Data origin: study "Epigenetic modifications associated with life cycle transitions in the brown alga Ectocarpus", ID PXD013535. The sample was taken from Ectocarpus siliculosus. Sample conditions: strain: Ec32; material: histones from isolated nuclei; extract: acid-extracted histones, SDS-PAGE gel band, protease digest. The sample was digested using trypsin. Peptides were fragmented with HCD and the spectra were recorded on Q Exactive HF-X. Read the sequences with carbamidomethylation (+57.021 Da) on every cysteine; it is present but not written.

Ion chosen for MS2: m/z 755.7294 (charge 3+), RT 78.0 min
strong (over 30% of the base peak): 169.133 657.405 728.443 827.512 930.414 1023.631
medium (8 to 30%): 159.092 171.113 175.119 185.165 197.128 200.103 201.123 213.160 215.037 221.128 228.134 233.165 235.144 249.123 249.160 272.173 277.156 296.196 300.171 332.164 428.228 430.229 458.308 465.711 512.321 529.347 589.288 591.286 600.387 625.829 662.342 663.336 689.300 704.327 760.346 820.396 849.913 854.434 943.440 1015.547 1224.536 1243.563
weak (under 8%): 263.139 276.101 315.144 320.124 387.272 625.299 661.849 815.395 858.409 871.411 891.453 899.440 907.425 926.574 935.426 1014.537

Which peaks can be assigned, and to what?
y1 +R 175.119
y3 +LV 387.272
y4 +A 458.308
y5 +A 529.347
y6 +A 600.387
y7 +G 657.405
y8 +A 728.443
y9 +V 827.512
y10 +V 926.574
y11 +P 1023.631
y11++ 512.321
b2 +LW 300.171
b3 +Q 428.228
b4 +Y 591.286
b7 +AGT 820.396
b8 +S 907.425
b11-H2O 1224.536
a2 272.173
PV-CO internal 169.133
VA internal 171.113
LV-CO internal 185.165
PV internal 197.128
AGA internal 200.103
LV internal 213.160
VAG internal 228.134
PVV internal 296.196
WQ internal 315.144
Imm-W 159.092

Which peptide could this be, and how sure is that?
LWQYAGTSM(+15.99)STPVVAGAAALVR [99%]

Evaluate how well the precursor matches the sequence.
The error is +1.8 ppm, given a calculated m/z of 755.7281.

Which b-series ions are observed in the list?
b2, b3, b4, b7 and b8.

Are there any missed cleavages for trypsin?
Zero missed sites.

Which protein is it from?
subtilisin (Esi_0010_0078, D8LBZ2), residues 563 to 584.